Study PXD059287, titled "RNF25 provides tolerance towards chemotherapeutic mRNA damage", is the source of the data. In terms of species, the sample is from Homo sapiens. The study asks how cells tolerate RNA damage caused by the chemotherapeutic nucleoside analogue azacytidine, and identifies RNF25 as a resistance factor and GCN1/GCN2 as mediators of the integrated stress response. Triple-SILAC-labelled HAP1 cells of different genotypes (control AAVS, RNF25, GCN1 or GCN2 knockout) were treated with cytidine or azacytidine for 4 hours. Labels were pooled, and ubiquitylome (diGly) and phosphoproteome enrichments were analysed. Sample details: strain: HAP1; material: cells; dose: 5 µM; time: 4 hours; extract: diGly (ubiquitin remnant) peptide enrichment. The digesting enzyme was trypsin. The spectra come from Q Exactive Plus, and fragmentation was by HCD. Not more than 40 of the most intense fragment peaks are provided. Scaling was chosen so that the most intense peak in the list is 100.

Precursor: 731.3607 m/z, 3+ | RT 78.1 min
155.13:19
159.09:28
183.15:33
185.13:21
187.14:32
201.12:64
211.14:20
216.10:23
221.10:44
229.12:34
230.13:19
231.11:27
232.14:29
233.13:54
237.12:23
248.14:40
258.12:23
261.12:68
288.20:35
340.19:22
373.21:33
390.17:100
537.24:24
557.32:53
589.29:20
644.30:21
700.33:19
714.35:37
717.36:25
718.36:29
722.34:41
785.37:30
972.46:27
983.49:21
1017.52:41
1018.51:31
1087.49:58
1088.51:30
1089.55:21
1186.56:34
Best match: TNGK[GG]EPELLEPIPYEFMA
Confidence: 0.90
Other contenders: nothing close
PTMs: a diglycine remnant of ubiquitin on K4
Calculated monoisotopic mass: 2191.0507 Da
Mass error: +4.4 ppm
Protein: Large ribosomal subunit protein eL21 (RPL21, P46778)
Taxon: Homo sapiens
Observed mass: 2191.060 Da
Fragment ions:
155.13:19 [?]
159.09:28 [?]
183.15:33 [?]
185.13:21 [?]
187.14:32 [?]
201.12:64 [?]
211.14:20 [?]
216.10:23 [b2]
221.10:44 [y2]
229.12:34 [?]
230.13:19 [?]
231.11:27 [?]
232.14:29 [?]
233.13:54 [?]
237.12:23 [?]
248.14:40 [?]
258.12:23 [?]
261.12:68 [?]
288.20:35 [?]
340.19:22 [?]
373.21:33 [?]
390.17:100 [?]
537.24:24 [?]
557.32:53 [?]
589.29:20 [?]
644.30:21 [b5]
700.33:19 [?]
714.35:37 [?]
717.36:25 [?]
718.36:29 [?]
722.34:41 [?]
785.37:30 [?]
972.46:27 [?]
983.49:21 [b8]
1017.52:41 [?]
1018.51:31 [?]
1087.49:58 [?]
1088.51:30 [?]
1089.55:21 [?]
1186.56:34 [?]